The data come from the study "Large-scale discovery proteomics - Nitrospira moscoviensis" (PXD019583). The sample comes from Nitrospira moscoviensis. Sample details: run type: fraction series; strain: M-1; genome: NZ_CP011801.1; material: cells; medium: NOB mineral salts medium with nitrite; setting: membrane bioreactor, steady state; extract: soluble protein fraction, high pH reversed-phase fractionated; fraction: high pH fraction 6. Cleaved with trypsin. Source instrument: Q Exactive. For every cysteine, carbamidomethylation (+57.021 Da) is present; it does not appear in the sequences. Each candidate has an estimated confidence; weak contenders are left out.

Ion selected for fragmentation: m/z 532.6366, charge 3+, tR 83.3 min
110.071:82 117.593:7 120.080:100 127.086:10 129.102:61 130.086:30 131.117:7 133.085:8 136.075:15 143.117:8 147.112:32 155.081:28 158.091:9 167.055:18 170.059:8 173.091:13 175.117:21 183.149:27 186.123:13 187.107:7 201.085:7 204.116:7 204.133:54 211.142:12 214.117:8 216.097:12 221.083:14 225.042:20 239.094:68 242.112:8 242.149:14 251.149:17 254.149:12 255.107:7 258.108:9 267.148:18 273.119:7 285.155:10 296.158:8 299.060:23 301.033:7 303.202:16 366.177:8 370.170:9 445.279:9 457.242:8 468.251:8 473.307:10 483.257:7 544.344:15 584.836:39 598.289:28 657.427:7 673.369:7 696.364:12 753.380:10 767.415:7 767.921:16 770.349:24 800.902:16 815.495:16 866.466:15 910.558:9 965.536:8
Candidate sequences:
1. EALQEPIGTIVNAIK (probable, 90%)
Mods: none
Monoisotopic mass: 1594.8930 Da
Precursor error: -3.2 ppm
Intensity explained: 17%
From protein: Cell shape-determining protein MreB (mreB, A0A0K2G8L5)
Protein positions: 255-269
Taxon: Nitrospira moscoviensis
Measured neutral mass: 1594.888 Da
Order not fixed by the main ion series: E1-A2, L3-I7, G8-T9, N12-I14
Assignments: y1-H2O+ 129.102, y1-NH3+ 130.086, y1+ 147.112, a2+ 173.091, b2+ 201.085, b3-H2O+ 296.158, y4+ 445.279, y5+ 544.344, y6+ 657.427, y8+ 815.495